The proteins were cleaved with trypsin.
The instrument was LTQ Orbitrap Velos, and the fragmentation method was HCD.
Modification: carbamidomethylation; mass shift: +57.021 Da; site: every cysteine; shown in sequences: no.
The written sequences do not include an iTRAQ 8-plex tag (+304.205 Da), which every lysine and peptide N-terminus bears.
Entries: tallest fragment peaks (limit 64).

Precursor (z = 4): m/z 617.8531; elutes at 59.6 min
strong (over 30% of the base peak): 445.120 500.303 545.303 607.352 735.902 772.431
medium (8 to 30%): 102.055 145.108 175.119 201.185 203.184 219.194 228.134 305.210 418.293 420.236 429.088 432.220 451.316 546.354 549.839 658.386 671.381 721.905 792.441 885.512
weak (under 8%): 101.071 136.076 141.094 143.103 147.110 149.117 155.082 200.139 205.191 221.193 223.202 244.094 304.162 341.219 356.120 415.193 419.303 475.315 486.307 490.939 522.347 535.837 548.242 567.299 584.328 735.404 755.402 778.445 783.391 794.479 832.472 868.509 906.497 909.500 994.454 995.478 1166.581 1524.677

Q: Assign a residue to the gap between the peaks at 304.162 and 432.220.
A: The difference is 128.058, which corresponds to glutamine (Q), residue mass 128.059.

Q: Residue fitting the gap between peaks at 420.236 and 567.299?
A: The residue mass of phenylalanine (F) is 147.068, which matches the gap of 147.063.

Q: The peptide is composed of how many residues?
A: It has 15 residues.

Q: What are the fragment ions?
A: 735.902 [b7^2], 500.303 [b3^2], 545.303 [y4], 607.352 [b5^2], 772.431 [y6], 885.512 [y7], 549.839 [b4^2], 420.236 [b1], 175.119 [y1], 671.381 [b6^2], 432.220 [y3], 228.134 [int. IN], 792.441 [b8^2], 305.210 [tag ion], 658.386 [y5], 102.055 [imm E], 567.299 [b2], 200.139 [int. IN-CO], 341.219 [int. IIN], 415.193 [y3-NH3], 304.162 [y2], 755.402 [y6-NH3], 794.479 [int. FKVD], 244.094 [int. DQ], 101.071 [imm Q], 735.404 [y12^2]

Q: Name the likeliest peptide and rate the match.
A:
- DFKVDQEIINIIQER 99%

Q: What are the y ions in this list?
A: y1, y2, y3, y4, y5, y6, y7 and y12.